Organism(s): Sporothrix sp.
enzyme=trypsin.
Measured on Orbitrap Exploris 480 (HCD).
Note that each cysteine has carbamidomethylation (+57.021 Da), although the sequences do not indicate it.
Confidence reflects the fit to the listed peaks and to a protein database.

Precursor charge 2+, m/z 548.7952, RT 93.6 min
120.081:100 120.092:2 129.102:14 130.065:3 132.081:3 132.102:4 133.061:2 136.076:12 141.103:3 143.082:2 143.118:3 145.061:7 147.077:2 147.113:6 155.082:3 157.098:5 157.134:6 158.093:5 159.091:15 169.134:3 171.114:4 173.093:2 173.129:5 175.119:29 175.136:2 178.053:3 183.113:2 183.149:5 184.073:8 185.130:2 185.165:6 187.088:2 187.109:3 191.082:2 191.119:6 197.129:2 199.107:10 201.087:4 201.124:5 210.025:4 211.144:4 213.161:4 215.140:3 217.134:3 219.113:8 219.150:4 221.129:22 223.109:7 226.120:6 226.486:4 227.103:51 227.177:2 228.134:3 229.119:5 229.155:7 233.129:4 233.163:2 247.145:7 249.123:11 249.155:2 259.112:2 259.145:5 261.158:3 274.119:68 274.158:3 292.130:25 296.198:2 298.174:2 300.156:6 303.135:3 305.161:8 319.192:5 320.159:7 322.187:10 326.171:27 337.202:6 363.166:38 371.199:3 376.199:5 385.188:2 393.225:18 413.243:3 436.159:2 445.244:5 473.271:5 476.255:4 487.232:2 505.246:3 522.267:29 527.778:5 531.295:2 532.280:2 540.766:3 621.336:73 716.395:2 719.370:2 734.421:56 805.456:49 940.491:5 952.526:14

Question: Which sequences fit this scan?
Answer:
1. (+43.01)-TFAIVEAFR: 0.90

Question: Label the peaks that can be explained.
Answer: 120.081 [immonium F], 621.336 [y5], 274.119 [b2-H2O], 734.421 [y6], 805.456 [y7], 363.166 [b3], 175.119 [y1], 522.267 [y4], 292.130 [b2], 393.225 [y3], 952.526 [y8], 322.187 [y2], 219.113 [int FA], 305.161 [y2-NH3], 145.061 [b1], 157.134 [int AI-CO], 191.119 [int FA-CO], 185.165 [int IV-CO], 300.156 [int VEA], 229.119 [int VE], 376.199 [y3-NH3], 158.093 [y1-NH3], 201.124 [int VE-CO], 476.255 [b4], 213.161 [int IV], 201.087 [int EA], 185.130 [int AI], 173.093 [int EA-CO]

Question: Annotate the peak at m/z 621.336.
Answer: m/z: 621.336 | Ion: y5 | Description: the last 5 residues (VEAFR), charge 1+

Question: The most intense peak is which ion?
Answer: m/z 120.081 represents immonium F, namely the immonium ion of phenylalanine.

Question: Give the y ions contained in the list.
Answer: y1, y2, y3, y4, y5, y6, y7 and y8.

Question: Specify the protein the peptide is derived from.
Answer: 1,3-beta-glucanosyltransferase (GAS4, A0ABP0CDN2, Sporothrix eucalyptigena), residues 137 to 145.